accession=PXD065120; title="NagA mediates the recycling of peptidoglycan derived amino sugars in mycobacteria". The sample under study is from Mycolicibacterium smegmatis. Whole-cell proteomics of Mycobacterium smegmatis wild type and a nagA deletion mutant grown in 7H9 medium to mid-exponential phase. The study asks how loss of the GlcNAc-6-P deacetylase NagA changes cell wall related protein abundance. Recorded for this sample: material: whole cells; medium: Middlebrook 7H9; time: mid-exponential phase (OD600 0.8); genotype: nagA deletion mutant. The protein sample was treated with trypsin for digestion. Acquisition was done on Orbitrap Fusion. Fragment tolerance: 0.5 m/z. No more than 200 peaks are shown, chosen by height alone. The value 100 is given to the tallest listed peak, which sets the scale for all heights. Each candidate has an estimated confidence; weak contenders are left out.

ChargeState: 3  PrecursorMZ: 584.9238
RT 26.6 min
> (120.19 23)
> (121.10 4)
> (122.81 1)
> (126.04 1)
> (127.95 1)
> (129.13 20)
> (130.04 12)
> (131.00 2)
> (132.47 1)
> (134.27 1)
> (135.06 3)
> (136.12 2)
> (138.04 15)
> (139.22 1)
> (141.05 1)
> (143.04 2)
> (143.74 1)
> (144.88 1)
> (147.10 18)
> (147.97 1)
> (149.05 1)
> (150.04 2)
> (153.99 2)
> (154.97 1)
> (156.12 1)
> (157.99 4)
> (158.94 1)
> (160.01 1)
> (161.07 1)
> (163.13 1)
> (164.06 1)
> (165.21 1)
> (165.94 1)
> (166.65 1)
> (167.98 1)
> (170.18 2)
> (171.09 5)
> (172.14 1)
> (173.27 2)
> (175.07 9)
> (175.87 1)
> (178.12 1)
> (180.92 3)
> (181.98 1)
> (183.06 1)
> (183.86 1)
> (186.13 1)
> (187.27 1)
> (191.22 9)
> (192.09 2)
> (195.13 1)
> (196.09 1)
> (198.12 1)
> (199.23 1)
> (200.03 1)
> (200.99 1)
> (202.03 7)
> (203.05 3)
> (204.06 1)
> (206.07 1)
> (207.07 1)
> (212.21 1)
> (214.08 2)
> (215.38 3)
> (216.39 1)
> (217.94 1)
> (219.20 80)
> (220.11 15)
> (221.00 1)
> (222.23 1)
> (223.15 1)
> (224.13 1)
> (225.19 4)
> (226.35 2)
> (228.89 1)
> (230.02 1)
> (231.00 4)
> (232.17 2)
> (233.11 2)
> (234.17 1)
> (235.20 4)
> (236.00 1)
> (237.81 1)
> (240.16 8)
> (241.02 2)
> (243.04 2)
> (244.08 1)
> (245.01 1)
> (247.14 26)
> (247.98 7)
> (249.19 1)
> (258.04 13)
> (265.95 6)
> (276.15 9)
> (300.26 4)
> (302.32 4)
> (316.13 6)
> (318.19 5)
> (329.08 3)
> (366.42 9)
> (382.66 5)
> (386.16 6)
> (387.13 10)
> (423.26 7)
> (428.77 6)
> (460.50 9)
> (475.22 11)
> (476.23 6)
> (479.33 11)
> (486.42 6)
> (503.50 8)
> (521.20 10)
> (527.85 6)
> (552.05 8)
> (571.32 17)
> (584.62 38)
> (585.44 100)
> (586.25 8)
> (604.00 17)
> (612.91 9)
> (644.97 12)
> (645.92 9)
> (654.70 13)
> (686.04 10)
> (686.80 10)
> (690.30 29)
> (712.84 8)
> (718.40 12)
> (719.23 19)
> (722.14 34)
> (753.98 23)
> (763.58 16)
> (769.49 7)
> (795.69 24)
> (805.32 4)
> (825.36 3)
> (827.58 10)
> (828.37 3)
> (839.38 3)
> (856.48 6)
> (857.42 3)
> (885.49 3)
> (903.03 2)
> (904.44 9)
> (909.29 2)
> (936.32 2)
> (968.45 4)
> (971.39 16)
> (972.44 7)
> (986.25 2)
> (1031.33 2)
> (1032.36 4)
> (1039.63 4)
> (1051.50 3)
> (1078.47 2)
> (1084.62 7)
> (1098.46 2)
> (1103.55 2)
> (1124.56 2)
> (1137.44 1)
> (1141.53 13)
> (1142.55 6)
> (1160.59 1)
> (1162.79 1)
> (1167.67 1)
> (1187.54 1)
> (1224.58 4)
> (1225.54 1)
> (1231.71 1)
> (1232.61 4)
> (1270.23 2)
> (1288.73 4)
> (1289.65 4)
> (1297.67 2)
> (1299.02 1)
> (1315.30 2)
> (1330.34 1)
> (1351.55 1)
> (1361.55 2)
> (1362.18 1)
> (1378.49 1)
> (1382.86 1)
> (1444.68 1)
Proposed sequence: VFAM[Oxidation]M[Oxidation]GIDHDEAQEK
Reliability: 99%
Modifications: oxidation on M4 and oxidation on M5
Chemical formula: C73H113N19O27S2
Calculated monoisotopic mass: 1751.7495 Da
Error: +0.1 ppm
Share of listed intensity explained: 37%
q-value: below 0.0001
Protein match: Aspartate--tRNA(Asp/Asn) ligase (aspS, A0QWN3)
Species: Mycolicibacterium smegmatis
Assignments: 120.19 imm(F), 129.13 y1-H2O, 147.10 y1, 219.20 a2, 247.14 b2, 258.04 y2-H2O, 276.15 y2, 318.19 b3, 382.66 b7-H2O++, 386.16 y3-H2O, 387.13 y3-NH3, 428.77 y7++, 475.22 y4, 479.33 y12+++, 486.42 y8++, 552.05 y14+++, 571.32 y10++, 644.97 y11++, 718.40 y12++, 719.23 y6, 753.98 y13++, 827.58 y14++, 839.38 y7-NH3, 856.48 y7, 857.42 y7 13C, 971.39 y8, 972.44 y8 13C, 1084.62 y9, 1141.53 y10, 1142.55 y10 13C